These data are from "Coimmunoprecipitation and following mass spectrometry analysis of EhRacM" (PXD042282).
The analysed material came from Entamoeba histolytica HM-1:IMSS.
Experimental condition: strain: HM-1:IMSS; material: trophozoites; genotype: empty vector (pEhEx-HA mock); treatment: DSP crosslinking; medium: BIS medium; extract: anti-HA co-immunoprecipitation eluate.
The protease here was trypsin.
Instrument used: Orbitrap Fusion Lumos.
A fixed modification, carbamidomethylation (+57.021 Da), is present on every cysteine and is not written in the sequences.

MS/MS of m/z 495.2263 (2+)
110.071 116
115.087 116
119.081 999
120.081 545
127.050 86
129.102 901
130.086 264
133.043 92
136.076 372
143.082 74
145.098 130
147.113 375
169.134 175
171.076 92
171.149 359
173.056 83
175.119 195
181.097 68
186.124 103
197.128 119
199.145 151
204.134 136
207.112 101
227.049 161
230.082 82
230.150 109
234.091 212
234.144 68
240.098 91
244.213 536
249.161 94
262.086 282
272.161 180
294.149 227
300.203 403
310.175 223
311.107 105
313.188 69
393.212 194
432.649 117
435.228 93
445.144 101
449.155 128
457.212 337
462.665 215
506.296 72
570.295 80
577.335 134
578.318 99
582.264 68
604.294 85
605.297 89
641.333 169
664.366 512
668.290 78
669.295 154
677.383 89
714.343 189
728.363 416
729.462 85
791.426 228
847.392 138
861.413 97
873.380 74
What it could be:
- TCSAIYM[Oxidation]K | confident
Mass error: +2.3 ppm | Intensity explained: 39% | Protein: HEAT repeat domain containing protein (EHI_078260, C4M541) | Position in protein: 58-65 | Protein's organism: Entamoeba histolytica | Neutral mass: 988.438 Da | Order not shown by the fragments: T1-C2
Marked peaks: 129.102 -> y1-H2O, 130.086 -> y1-NH3, 133.043 -> imm. C(cam), 136.076 -> imm. Y, 147.113 -> y1, 230.150 -> y2-CH4SO, 234.091 -> a2, 262.086 -> b2, 272.161 -> int SAI, 294.149 -> y2, 393.212 -> y3-CH4SO, 457.212 -> y3, 506.296 -> y4-CH4SO, 570.295 -> y4, 577.335 -> y5-CH4SO, 641.333 -> y5, 664.366 -> y6-CH4SO, 728.363 -> y6